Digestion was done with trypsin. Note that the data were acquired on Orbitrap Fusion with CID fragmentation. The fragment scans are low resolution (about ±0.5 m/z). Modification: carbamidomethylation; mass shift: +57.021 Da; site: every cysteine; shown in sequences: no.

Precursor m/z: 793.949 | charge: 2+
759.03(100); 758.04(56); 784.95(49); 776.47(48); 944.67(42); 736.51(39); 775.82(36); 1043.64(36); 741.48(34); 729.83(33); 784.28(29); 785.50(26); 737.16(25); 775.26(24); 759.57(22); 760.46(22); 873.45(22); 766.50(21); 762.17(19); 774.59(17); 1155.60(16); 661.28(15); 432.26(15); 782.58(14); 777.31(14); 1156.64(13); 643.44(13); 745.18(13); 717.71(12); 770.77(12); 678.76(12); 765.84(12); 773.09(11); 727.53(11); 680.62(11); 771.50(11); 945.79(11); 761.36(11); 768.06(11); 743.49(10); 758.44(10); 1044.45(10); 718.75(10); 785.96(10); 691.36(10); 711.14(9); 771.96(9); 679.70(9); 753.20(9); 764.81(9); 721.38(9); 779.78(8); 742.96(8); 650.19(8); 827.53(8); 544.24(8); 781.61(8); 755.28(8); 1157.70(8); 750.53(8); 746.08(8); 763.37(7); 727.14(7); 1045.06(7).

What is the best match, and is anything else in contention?
  KSQSLVALVNDKER (confident, 99%)

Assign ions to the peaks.
784.95 precursor-H2O^2+
944.67 y8
1043.64 y9
729.83 y13^2+
760.46 y6
873.45 y7
1155.60 b11
661.28 y5
432.26 y3
1156.64 y10
643.44 b6
945.79 y8 M+1
761.36 y6 M+1
1044.45 y9 M+1
827.53 b8
544.24 b5
1157.70 y10 M+1